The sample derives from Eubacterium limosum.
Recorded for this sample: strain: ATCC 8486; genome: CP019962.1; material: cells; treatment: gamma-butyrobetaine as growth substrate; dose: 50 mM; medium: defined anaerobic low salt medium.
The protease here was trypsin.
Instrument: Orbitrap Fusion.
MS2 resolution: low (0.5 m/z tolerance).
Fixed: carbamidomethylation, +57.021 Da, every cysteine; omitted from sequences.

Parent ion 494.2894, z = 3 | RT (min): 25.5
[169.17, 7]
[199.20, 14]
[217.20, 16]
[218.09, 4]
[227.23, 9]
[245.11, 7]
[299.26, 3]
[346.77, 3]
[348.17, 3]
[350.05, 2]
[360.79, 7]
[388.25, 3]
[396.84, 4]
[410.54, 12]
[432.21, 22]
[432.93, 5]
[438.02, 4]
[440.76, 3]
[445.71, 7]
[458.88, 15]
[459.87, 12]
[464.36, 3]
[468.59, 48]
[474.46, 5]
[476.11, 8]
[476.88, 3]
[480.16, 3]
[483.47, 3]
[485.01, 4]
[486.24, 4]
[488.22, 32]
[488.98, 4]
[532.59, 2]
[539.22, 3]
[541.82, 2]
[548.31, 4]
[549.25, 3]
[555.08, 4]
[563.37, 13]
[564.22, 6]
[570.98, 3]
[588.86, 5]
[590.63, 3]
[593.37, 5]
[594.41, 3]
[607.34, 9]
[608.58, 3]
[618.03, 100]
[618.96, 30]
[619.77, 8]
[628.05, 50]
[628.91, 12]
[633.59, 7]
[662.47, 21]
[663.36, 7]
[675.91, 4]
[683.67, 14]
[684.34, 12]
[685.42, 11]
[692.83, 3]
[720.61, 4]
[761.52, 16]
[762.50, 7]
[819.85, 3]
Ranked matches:
1) IIKDHLVVGEMVK 99%
Modified residues: none | Formula: C67H117N17O18S | Error: -1.3 ppm | Intensity explained: 29% | Bond coverage: 6 of 12 | Neutral mass: 1479.846 Da | Order not shown by the fragments: K3-H5, G9-K13
Fragment ions: 563.37 y5 | 662.47 y6 | 761.52 y7 | 438.02 y8^2+ | 628.05 y11^2+ | 684.34 y12^2+ | 227.23 b2 | 607.34 b5 | 720.61 b6 | 360.79 b6^2+ | 410.54 b7^2+ | 199.20 a2 | 564.22 y5 isotope | 663.36 y6 isotope | 762.50 y7 isotope